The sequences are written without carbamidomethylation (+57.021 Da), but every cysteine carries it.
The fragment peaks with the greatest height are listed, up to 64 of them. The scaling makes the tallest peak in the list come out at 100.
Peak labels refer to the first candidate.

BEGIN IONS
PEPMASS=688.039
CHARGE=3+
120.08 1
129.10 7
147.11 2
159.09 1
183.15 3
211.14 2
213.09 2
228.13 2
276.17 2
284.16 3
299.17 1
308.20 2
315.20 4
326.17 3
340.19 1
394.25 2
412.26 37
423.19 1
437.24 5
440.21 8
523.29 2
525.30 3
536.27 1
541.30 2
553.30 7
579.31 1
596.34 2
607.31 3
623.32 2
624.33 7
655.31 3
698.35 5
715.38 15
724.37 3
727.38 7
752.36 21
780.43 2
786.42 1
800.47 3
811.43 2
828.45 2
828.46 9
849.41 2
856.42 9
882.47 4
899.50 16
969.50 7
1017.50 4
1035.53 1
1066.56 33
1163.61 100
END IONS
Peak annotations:
m/z 147.11: y1+
m/z 315.20: y3+
m/z 412.26: y4+
m/z 541.30: y5+
m/z 727.38: y6+
m/z 856.42: y7+
m/z 969.50: y8+
m/z 1066.56: y9+
m/z 1163.61: y10+
m/z 276.17: b2+
m/z 715.38: b6+
m/z 828.46: b7+
m/z 899.50: b8+
m/z 129.10: y1-H2O+
m/z 394.25: y4-H2O+
m/z 523.29: y5-H2O+
m/z 698.35: b6-NH3+
m/z 811.43: b7-NH3+
m/z 882.47: b8-NH3+
m/z 800.47: a7+
m/z 183.15: int(PI-CO)
m/z 211.14: int(PI)
m/z 213.09: int(PD)
m/z 228.13: int(LN)
m/z 299.17: int(NLA)
m/z 308.20: int(PPI)
m/z 326.17: int(PDL)
m/z 340.19: int(PIE)
m/z 437.24: int(PPIE)
m/z 440.21: int(PDLN)
m/z 553.30: int(PDLNL)
m/z 623.32: int(PPIEW)
m/z 624.33: int(PDLNLA)
m/z 655.31: int(PIEWE)
m/z 752.36: int(PPIEWE)
m/z 120.08: F immonium
m/z 159.09: W immonium
Call: FKPDLNLAPPIEWEPPAK
Probability: 50%
Lower-ranked matches: FKPDLNLAPPLEWEPPAK (confidence 50%)
Leucine and isoleucine cannot be told apart here.
Precursor neutral mass: 2061.095 Da

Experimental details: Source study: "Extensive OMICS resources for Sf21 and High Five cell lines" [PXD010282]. Species in the dataset: Spodoptera frugiperda and Trichoplusia ni. Conditions of this sample: strain: High Five; material: cells; extract: tryptic peptides, high pH reversed-phase prefractionated; method: MaxQuant Andromeda peak list, HCD FTMS. The enzyme used for digestion was trypsin. Fragments with a clear isotope pattern were recalculated as singly charged ions.